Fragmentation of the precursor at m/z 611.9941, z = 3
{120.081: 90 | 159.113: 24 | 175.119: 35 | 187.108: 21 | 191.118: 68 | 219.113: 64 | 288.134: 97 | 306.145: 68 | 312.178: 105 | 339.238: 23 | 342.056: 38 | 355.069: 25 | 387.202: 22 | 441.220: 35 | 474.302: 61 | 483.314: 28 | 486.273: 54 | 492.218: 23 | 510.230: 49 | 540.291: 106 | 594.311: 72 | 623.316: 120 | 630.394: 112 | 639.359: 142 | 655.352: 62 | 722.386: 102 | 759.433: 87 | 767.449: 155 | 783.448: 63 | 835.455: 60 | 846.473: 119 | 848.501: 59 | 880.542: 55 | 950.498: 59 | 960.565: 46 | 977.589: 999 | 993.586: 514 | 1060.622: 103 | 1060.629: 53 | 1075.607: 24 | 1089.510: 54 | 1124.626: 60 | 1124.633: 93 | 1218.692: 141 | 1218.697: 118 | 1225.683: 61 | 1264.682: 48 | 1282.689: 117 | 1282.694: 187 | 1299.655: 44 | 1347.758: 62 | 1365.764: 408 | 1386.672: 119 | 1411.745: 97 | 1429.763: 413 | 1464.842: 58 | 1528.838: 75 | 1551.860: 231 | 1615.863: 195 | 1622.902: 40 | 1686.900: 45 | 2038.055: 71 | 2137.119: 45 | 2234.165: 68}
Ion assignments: y1+ 175.12, y2+ 312.18, y3+ 441.22, y4+ 540.29, y5+ 639.36, y6+ 767.45, y7+ 880.54, y8+ 977.59, y9+ 1124.63, y10+ 1225.68, y11+ 1282.69, y12+ 1429.76, y13+ 1528.84, y14+ 1615.86, y15+ 1686.90, b2+ 219.11, b3+ 306.15, y8-NH3+ 960.57, y9-CH4SO+ 1060.63, y11-CH4SO+ 1218.70, y11-H2O+ 1264.68, y12-CH4SO+ 1365.76, y12-H2O+ 1411.75, y13-CH4SO+ 1464.84, y14-CH4SO+ 1551.86, y15-CH4SO+ 1622.90, b3-H2O+ 288.13, b4-H2O+ 387.20, a2+ 191.12, SV-CO internal 159.11, SV internal 187.11, PLK internal 339.24, M[+15.9949]PLK internal 486.27, imm. F 120.08
Proposed peptides:
#1 FASVFGTM[+15.9949]PLKVVEHR [high]
Formula: C84H132N22O22S | Monoisotopic mass: 1832.9607 Da | Error: -0.1 ppm | Intensity explained: 62% | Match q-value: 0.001 | Precursor neutral mass: 1832.960 Da | Residues whose order the peaks leave open: none

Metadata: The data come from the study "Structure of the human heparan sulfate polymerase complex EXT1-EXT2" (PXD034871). Material from Homo sapiens was analysed. Sample details: strain: FreeStyle 293-F; material: purified recombinant protein complex (EXT1-EXT2); genotype: co-expression of N-terminally truncated EXT1 and EXT2 (His-tagged, secreted); extract: in-gel trypsin digest. Protein cleavage by trypsin. Acquisition was done on Q Exactive.